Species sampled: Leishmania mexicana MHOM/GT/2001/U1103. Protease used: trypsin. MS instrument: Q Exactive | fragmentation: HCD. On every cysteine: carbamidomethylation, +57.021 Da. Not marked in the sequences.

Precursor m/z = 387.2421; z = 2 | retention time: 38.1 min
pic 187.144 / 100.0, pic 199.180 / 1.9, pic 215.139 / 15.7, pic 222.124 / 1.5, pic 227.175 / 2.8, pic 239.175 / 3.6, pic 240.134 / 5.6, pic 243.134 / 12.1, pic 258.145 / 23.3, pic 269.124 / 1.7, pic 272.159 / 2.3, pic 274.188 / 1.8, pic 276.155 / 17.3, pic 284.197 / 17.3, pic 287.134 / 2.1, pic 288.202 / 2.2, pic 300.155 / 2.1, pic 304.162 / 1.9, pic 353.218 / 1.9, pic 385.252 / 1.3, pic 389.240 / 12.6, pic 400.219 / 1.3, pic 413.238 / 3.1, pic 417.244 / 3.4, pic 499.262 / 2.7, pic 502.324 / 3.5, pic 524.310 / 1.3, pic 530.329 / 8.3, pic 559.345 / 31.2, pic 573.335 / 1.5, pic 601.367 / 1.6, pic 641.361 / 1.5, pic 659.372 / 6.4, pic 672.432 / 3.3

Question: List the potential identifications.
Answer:
* TIGLLEK | near certain

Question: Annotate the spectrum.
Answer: 187.144 = a_2; 199.180 = internal LL-CO; 215.139 = b_2; 227.175 = internal LL; 243.134 = internal LE; 258.145 = y_2-H2O; 272.159 = b_3; 276.155 = y_2; 284.197 = internal IGL; 389.240 = y_3; 413.238 = internal GLLE; 502.324 = y_4; 559.345 = y_5; 672.432 = y_6

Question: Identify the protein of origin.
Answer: DNA topoisomerase I (LMXM_33_3440, E9B5D3), residues 478 to 484.